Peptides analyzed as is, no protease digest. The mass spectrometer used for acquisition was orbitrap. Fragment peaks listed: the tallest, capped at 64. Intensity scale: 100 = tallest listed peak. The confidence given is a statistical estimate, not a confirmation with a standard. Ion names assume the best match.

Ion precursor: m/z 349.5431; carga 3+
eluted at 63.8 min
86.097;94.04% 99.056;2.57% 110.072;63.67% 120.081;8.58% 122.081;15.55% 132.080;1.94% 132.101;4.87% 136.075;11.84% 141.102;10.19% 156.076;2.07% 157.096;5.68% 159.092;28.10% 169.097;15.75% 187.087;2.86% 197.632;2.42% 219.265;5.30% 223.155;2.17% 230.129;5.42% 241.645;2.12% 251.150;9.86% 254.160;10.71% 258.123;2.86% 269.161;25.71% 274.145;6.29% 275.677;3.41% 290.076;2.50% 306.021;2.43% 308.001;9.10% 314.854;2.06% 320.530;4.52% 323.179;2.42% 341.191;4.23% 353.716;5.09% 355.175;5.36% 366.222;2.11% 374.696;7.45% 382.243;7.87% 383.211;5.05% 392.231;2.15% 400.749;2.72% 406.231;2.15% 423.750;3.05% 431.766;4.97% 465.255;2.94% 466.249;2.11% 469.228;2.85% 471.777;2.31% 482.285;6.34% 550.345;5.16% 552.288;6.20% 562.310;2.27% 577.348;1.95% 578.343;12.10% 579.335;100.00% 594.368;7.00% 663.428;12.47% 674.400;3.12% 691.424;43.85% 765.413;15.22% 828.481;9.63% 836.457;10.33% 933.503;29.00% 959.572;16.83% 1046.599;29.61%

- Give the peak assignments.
  y1 +L = 132.101 | y2 +H = 269.161 | y3 +L = 382.243 | y6^2 +PNI = 353.716 | y7^2 +R = 431.766 | y8 +P = 959.572 | y8^3 = 320.530 | b3 +SPR = 341.191 | b5 +PN = 552.288 | y2-H2O = 251.150 | y8-NH3^2 = 471.777 | b3-H2O = 323.179 | a2 = 157.096 | internal PRPN = 465.255 | internal PRPNI = 578.343 | internal PRPNIL = 691.424 | Imm-L/I = 86.097 | Imm-H = 110.072

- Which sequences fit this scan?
  SPRPNILHL [high]